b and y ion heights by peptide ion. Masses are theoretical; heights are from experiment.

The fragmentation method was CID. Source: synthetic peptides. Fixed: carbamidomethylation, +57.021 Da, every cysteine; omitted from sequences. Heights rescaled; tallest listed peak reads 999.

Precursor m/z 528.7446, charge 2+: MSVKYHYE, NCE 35
219.080 195 b2
311.124 682 y2
318.148 73 b3
370.174 49 y5^2+
373.686 146 b6^2+
419.708 341 y6^2+
446.243 219 b4
448.183 146 y3
455.218 755 b7^2+
463.224 585 y7^2+
609.307 73 b5
611.246 366 y4
739.341 439 y5
746.365 999 b6
838.409 366 y6
909.429 73 b7
925.441 341 y7

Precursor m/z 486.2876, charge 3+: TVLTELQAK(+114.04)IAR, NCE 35
201.123 80 b2
314.207 10 b3
336.711 10 y5^2+
359.240 10 y3
457.283 10 y7^2+
521.804 10 y8^2+
572.328 100 y9^2+
628.870 999 y10^2+
672.415 10 y5

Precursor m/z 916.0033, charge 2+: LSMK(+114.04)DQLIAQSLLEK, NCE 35
276.155 20 y2
389.239 100 y3
502.324 90 y4
557.800 10 b9^2+
574.302 130 b4
589.356 290 y5
665.345 20 b11^2+
689.329 170 b5
717.414 200 y6
721.887 20 b12^2+
750.425 150 y12^2+
778.429 20 b13^2+
788.451 999 y7
815.945 230 y13^2+
817.387 150 b6
842.951 30 b14^2+
859.461 390 y14^2+
901.535 400 y8
930.471 160 b7
1014.619 200 y9
1043.555 529 b8
1114.593 130 b9
1142.678 230 y10
1242.651 140 b10
1257.705 380 y11
1329.683 40 b11
1442.767 80 b12
1499.843 30 y12
1555.851 80 b13
1684.894 40 b14

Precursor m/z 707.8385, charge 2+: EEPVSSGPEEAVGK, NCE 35
204.134 10 y2
259.092 20 b2
303.203 10 y3
356.145 10 b3
374.240 30 y4
393.703 10 y8^2+
437.219 90 y9^2+
455.214 20 b4
480.735 10 y10^2+
503.282 30 y5
530.269 20 y11^2+
542.246 40 b5
578.796 999 y12^2+
629.278 100 b6
632.325 40 y6
643.317 70 y13^2+
686.299 80 b7
729.378 50 y7
786.399 170 y8
873.431 130 y9
960.463 270 y10
1041.437 10 b10
1059.532 20 y11
1156.584 60 y12
1211.543 30 b12
1268.564 40 b13
1285.627 10 y13

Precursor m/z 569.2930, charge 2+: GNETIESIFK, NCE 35
172.072 80 b2
294.181 220 y2
301.114 180 b3
368.716 10 y6^2+
402.162 170 b4
407.265 70 y3
483.761 90 y8^2+
494.297 460 y4
515.246 270 b5
540.782 60 y9^2+
623.340 999 y5
644.289 160 b6
731.321 40 b7
736.424 659 y6
837.472 739 y7
844.405 110 b8
966.514 320 y8
991.473 120 b9

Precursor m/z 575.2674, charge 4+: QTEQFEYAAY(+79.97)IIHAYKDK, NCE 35
230.114 20 b2
277.153 60 y4^2+
312.671 20 y5^2+
329.859 20 y8^3+
359.156 20 b3
381.201 20 y6^2+
390.235 10 y3
434.548 110 y10^3+
437.743 30 y7^2+
458.227 300 y11^3+
487.215 120 b4
494.285 30 y8^2+
553.298 80 y4
555.596 110 y13^3+
604.618 120 y14^3+
615.800 400 y9^2+
624.335 10 y5
634.283 150 b5
647.305 30 y15^3+
651.318 999 y10^2+
679.643 10 b16^3+
686.837 889 y11^2+
690.319 40 y16^3+
717.986 40 b17^3+
724.001 20 y17^3+
761.394 40 y6
763.326 549 b6
768.368 929 y12^2+
832.890 30 y13^2+
906.424 10 y14^2+
926.389 80 b7
997.426 10 b8